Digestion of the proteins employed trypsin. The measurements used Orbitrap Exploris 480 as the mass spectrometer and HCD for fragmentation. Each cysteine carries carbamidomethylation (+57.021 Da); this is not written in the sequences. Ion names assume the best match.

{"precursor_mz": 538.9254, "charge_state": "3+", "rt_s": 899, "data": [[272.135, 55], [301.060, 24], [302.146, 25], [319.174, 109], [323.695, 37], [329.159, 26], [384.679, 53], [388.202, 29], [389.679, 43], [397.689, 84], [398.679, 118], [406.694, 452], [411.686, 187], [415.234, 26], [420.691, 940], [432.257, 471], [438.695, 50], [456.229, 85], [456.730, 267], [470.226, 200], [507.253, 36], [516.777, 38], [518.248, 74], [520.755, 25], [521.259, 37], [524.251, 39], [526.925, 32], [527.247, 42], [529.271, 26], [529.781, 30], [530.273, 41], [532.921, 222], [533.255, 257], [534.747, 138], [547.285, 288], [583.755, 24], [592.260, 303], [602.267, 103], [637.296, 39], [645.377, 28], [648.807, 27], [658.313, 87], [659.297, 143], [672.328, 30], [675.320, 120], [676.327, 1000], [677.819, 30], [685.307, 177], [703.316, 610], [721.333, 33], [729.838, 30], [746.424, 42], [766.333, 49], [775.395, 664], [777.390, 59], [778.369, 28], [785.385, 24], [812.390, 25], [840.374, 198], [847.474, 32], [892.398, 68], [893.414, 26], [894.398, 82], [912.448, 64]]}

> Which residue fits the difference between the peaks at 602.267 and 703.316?
The difference is 101.049, which corresponds to threonine (T), residue mass 101.048.

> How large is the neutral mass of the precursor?
1613.754 Da, obtained as 3 × (m/z − 1.00728).

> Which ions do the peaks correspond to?
y3 +GSR (319.174), y4 +L (432.257), y5 +D (547.285), y6 +E (676.327), y7 +V (775.395), y7(2+) (388.202), y8 +H (912.448), y8(2+) (456.730), y9(2+) +T (507.253), y12(2+) +WSG (672.328), y13(2+) +D (729.838), b2 +RD (272.135), b5 +WSG (602.267), b6 +T (703.316), b7 +H (840.374), b7(2+) (420.691), b8(2+) +V (470.226), b9(2+) +E (534.747), b10(2+) +D (592.260), b11(2+) +L (648.807), y3-17 (302.146), y4-17 (415.234), y5-18 (529.271), y6-18 (658.313), y6-17 (659.297), y10-17(2+) (527.247), b6-18 (685.307), b7-18(2+) (411.686), a6 (675.320), precursor-18(3+) (532.921), precursor-17(3+) (533.255)

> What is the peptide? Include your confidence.
1) RDWSGTHVEDLGSR: secure

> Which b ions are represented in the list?
b2, b5, b6, b7, b8, b9, b10 and b11.

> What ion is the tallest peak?
m/z 676.327 represents y6, namely the last 6 residues (EDLGSR), charge 1+.